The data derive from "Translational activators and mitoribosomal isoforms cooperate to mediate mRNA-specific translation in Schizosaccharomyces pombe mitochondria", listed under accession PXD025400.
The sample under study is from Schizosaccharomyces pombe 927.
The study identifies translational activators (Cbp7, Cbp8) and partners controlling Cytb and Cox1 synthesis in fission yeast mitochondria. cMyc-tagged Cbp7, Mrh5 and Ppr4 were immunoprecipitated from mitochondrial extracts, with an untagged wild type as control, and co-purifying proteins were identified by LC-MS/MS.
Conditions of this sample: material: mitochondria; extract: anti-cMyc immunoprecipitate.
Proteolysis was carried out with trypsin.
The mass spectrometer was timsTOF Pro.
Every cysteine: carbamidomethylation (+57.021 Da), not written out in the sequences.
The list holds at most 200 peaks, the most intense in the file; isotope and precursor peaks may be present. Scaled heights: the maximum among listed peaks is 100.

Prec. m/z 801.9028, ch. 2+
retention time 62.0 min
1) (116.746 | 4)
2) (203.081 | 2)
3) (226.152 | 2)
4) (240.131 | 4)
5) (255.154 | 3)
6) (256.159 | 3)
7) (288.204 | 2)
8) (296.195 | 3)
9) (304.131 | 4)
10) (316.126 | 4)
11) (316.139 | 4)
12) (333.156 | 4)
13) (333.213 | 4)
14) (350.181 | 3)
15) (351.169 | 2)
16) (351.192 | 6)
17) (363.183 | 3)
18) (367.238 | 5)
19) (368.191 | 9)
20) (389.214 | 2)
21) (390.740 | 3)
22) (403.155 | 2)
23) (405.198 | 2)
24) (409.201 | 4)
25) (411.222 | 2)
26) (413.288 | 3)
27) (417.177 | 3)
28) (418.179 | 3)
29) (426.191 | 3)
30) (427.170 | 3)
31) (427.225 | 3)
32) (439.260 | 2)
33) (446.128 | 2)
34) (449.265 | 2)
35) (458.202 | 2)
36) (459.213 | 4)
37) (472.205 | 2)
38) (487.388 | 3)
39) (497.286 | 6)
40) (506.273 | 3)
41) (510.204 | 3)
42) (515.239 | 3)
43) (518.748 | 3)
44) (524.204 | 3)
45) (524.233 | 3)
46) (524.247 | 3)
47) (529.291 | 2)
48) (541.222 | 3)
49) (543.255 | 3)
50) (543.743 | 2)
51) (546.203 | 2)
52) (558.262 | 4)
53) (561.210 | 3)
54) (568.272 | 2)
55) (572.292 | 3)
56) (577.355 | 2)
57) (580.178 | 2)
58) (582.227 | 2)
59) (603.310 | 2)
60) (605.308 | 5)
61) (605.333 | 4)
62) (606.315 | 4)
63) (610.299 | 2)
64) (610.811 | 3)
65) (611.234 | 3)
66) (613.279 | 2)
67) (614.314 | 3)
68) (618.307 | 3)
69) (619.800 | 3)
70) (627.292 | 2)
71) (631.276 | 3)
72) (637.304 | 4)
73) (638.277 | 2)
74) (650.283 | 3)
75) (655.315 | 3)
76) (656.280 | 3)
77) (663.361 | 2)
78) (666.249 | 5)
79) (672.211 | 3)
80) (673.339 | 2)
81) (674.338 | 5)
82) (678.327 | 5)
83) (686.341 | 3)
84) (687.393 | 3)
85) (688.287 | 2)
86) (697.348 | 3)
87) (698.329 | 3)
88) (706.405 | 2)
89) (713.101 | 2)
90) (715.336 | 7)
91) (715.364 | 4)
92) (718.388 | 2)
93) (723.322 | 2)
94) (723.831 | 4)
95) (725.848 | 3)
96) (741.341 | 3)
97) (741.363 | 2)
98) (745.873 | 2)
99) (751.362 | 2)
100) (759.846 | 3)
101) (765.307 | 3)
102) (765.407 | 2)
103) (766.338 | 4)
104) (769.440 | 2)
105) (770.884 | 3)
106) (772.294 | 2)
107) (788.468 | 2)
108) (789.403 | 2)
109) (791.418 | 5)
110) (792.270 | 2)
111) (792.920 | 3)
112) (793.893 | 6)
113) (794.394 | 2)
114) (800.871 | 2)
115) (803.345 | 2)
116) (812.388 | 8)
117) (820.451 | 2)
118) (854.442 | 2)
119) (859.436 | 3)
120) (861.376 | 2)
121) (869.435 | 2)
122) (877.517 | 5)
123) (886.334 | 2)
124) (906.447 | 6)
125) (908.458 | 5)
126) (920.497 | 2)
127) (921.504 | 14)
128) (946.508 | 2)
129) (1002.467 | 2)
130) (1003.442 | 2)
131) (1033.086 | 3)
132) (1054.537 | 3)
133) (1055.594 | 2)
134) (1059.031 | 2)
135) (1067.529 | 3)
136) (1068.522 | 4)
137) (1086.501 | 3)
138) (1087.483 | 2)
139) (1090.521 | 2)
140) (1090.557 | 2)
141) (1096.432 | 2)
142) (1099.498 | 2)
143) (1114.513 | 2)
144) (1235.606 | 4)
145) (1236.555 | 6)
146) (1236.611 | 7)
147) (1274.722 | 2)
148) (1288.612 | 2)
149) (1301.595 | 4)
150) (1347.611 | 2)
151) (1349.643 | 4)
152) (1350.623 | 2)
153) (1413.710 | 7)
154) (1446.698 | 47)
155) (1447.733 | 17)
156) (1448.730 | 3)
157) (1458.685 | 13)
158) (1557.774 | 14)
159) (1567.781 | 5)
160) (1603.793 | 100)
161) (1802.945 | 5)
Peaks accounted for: 333.213 y3 +VSK, 678.327 y6 +ESE, 791.418 y7 +L, 906.447 y8 +D, 1236.555 y11 +TDN, 1349.643 y12 +L, 1446.698 y13 +P, 367.238 b4, 697.348 b7 +TDN, 812.388 b8 +D, 1002.467 y9-H2O, 1003.442 y9-NH3, 715.336 y13-NH3(2+), 226.152 a3
Best candidate: GVPLTDNDLESEVSK - very high, 98%
Mods: none
Elemental formula: C67H111N17O28
Monoisotopic mass: 1601.7784 Da
Precursor error: +7.9 ppm
Cleavages seen: 7 of 14
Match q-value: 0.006
Precursor neutral mass: 1601.791 Da
Stretches of unproven order: G1-V2, T5-N7, E10-E12, V13-K15